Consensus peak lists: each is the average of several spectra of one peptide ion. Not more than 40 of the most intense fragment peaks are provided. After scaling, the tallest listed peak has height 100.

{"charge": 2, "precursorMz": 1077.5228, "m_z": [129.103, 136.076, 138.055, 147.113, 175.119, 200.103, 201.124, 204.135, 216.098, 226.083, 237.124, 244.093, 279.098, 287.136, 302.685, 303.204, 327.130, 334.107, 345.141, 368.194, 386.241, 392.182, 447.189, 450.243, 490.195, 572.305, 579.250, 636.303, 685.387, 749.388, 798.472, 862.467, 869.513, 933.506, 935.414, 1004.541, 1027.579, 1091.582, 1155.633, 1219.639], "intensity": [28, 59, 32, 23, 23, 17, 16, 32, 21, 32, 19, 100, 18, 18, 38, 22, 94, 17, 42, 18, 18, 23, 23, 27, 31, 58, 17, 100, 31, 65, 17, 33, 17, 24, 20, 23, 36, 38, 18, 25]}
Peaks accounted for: 129.103 -> y1-18 | 136.076 -> imm. Y | 147.113 -> y1 | 204.135 -> y2 | 216.098 -> a2 | 226.083 -> b2-18 | 244.093 -> b2 | 287.136 -> int. QSA | 303.204 -> y3 | 327.130 -> b3-18 | 334.107 -> int. GEM(ox) | 345.141 -> b3 | 386.241 -> y4-64 | 447.189 -> int. IGEM(ox) | 450.243 -> y4 | 490.195 -> b4-18 | 572.305 -> y6-64 | 579.250 -> b5 | 636.303 -> y6 | 685.387 -> y7-64 | 749.388 -> y7 | 798.472 -> y8-64 | 862.467 -> y8 | 869.513 -> y9-64 | 933.506 -> y9 | 935.414 -> b8 | 1004.541 -> y10 | 1027.579 -> y11-64 | 1091.582 -> y11 | 1155.633 -> y12-64 | 1219.639 -> y12
Best candidate: NETYAENLQSAAIIGEM(ox)VGK
P(correct): 0.99
Formula: C91H148N24O34S; Calculated monoisotopic mass: 2153.0310 Da; Matched intensity: 84%; Cleavages seen: 14 of 19; Taxon: Escherichia coli; Residues whose order the peaks leave open: N1-E2, Y4-A5, E6-L8, G15-E16

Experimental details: Organism(s): Escherichia coli. Dissociation method: HCD.